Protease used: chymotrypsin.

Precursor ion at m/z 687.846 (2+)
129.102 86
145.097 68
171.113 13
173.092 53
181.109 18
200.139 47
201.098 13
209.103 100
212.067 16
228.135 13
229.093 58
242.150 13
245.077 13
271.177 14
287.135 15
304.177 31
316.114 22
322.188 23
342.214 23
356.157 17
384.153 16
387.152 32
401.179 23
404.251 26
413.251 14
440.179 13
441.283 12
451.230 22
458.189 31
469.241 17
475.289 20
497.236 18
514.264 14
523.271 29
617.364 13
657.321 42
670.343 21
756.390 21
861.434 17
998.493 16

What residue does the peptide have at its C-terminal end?
The residue is serine (S).

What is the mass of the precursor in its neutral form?
1373.677 Da, from (m/z − 1.00728) × 2.

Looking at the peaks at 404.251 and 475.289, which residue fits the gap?
Peak-to-peak difference 71.038; matches alanine (A), residue mass 71.037.

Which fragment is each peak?
145.10 [a2] | 173.09 [b2] | 271.18 [internal AAK] | 287.14 [b3] | 316.11 [internal DEA] | 342.21 [internal AAAK] | 384.15 [b4-NH3] | 387.15 [internal DEAA] | 401.18 [b4] | 404.25 [y4] | 475.29 [y5] | 497.24 [b5-NH3] | 514.26 [b5] | 617.36 [y7] | 861.43 [y9]

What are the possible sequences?
TANNLDEAAAKAVS - 0.99

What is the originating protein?
Succinate--CoA ligase [GDP-forming] subunit beta, mitochondrial (sucg-1, P53589), residues 398 to 411.